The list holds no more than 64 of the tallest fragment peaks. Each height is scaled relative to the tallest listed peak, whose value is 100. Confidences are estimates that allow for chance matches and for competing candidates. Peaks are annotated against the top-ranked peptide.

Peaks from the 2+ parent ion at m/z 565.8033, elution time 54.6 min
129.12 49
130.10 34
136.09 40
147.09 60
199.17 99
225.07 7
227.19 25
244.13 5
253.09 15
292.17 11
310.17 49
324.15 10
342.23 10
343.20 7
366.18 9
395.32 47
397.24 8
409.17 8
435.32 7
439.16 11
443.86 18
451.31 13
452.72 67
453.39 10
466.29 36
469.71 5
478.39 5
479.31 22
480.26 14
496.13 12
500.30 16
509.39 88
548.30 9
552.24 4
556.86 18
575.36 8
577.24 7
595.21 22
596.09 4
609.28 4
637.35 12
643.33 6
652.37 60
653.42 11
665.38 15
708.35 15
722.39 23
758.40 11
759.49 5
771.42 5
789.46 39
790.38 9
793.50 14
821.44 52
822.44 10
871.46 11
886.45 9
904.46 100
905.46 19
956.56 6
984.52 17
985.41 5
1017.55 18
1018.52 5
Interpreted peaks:
  147.09 y1 +K
  310.17 y2 +Y
  409.17 y3 +V
  466.29 y4 +G
  652.37 y5 +W
  789.46 y6 +H
  395.32 y6++
  904.46 y7 +D
  452.72 y7++
  1017.55 y8 +L
  509.39 y8++
  227.19 b2 +LL
  342.23 b3 +D
  479.31 b4 +H
  665.38 b5 +W
  722.39 b6 +G
  821.44 b7 +V
  984.52 b8 +Y
  129.12 y1-H2O
  292.17 y2-H2O
  771.42 y6-H2O
  886.45 y7-H2O
  443.86 y7-H2O++
  324.15 b3-H2O
  199.17 a2
  451.31 a4
  637.35 a5
  793.50 a7
  956.56 a8
  556.86 precursor-H2O++
  136.09 Imm-Y
  653.42 y5 iso1
  790.38 y6 iso1
  822.44 b7 iso1
  905.46 y7 iso1
  985.41 b8 iso1
  1018.52 y8 iso1
Putative IDs:
#1 LLDHWGVYK (99%)
Calculated mass: 1129.5920 Da
Share of listed intensity explained: 80%
Precursor neutral mass: 1129.592 Da

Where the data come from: Species in the dataset: Rhizobium sp. Leaf68 and Sphingomonas sp. Leaf257. Proteolytic enzyme: trypsin. The fragmentation method was HCD, and the measurements were made on Orbitrap Fusion. Low-resolution MS/MS; allow 0.5 m/z on fragment masses.